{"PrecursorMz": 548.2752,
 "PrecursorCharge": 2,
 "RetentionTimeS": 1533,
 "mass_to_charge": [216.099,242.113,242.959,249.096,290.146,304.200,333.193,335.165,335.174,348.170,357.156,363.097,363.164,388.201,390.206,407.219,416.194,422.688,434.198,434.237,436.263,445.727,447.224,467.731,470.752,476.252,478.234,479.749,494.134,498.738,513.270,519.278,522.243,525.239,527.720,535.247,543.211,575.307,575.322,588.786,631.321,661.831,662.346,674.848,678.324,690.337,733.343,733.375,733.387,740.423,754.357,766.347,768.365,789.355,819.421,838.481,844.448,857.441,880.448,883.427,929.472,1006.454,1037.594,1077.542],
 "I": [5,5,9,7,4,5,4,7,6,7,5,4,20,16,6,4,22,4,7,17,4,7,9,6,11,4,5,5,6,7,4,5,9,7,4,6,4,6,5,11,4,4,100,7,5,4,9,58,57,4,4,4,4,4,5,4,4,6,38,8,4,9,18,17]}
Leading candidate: SGAFAIDTASR
Assignment confidence: near certain, 99%
Mods: none; Molecular formula: C46H74N14O17; Matched intensity: 44%; Cleavages seen: 6 of 10; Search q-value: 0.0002; Measured neutral mass: 1094.536 Da; Order not shown by the fragments: S1-G2, I6-D7, A9-R11
Labelled peaks:
333.193  y3
434.237  y4
662.346  y6
733.387  y7
880.448  y8
476.252  y9²⁺
216.099  b3
363.164  b4
434.198  b5
467.731  y9-NH3²⁺
416.194  b5-H2O
335.174  a4
447.224  internal-FAID

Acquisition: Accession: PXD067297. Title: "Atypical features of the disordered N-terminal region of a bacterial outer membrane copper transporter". Organism(s): Caulobacter vibrioides NA1000. Conditions of this sample: strain: NA1000; medium: PYE. Enzymatic digestion was performed using trypsin. MS used: timsTOF Pro.